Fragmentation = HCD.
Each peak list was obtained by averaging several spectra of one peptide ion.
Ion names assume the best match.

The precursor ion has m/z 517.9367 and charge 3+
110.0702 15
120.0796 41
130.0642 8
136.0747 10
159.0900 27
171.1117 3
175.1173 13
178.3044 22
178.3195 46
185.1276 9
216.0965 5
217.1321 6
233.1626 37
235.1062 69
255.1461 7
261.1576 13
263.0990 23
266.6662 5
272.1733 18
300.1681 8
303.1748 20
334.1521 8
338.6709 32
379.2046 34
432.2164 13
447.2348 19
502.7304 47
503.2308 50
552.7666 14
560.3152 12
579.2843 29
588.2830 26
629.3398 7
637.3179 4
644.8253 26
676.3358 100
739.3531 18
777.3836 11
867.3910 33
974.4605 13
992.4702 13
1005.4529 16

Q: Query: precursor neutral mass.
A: 1550.788 Da, obtained as 3 × (m/z − 1.00728).

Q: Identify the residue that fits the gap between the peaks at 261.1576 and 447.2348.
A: Measured gap 186.0772 versus residue mass 186.0793: a match to tryptophan (W).

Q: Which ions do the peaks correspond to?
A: y1 +R (175.1173) | y2 +Q (303.1748) | y3 +E (432.2164) | y4 +F (579.2843) | y5 +P (676.3358) | y5 2+ (338.6709) | y6 +T (777.3836) | y8 +SQ (992.4702) | b2 +LF (261.1576) | b3 +W (447.2348) | b4 +L (560.3152) | y8-H2O (974.4605) | y10-H2O 2+ (637.3179) | b5-H2O (629.3398) | a2 (233.1626) | int SQ (216.0965) | int WL-CO (272.1733) | int WL (300.1681) | int FW (334.1521) | F immonium (120.0796) | W immonium (159.0900)

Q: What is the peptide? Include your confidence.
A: {"LFWLSQTPFEQR": "99%"}

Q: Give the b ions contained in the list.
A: b2, b3 and b4.

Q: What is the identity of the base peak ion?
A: What appears at m/z 676.3358 is y5, namely the last 5 residues (PFEQR), charge 1+.